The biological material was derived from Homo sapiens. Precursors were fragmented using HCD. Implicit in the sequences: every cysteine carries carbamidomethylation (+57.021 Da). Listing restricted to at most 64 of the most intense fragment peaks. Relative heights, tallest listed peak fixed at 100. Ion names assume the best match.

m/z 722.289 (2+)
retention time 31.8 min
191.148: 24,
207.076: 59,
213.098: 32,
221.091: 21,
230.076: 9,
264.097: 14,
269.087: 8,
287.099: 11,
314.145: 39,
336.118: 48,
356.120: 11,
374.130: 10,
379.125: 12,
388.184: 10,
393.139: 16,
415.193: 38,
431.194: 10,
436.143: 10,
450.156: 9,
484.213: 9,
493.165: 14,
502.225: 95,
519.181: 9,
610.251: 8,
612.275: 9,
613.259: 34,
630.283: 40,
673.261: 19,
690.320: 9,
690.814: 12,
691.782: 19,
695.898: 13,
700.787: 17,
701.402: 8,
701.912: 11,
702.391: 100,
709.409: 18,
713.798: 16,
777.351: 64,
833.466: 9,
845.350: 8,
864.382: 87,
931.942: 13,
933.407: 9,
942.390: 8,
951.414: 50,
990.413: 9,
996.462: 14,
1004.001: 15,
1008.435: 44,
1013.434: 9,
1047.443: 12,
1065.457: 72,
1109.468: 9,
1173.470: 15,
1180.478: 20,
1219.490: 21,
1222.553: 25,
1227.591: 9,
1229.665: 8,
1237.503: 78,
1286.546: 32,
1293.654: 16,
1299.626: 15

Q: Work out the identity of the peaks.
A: y2+ (213.098); y3+ (314.145); y4+ (415.193); y5+ (502.225); y6+ (630.283); y7+ (777.351); y8+ (864.382); y9+ (951.414); y10+ (1008.435); y11+ (1065.457); y12+ (1180.478); y13+ (1237.503); b1+ (207.076); b2+ (264.097); b3+ (379.125); b4+ (436.143); b5+ (493.165); y5-H2O+ (484.213); y6-H2O+ (612.275); y6-NH3+ (613.259); y9-H2O+ (933.407); y11-H2O+ (1047.443); y13-H2O+ (1219.490); y13-H2O++ (610.251); int. GDG (230.076); int. GDGG (287.099)

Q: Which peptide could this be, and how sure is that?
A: (carb)-YGDGGSSFQSTTGH
Certainty: 99%

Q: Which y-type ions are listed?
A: y2, y3, y4, y5, y6, y7, y8, y9, y10, y11, y12 and y13.

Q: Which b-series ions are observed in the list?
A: b1, b2, b3, b4 and b5.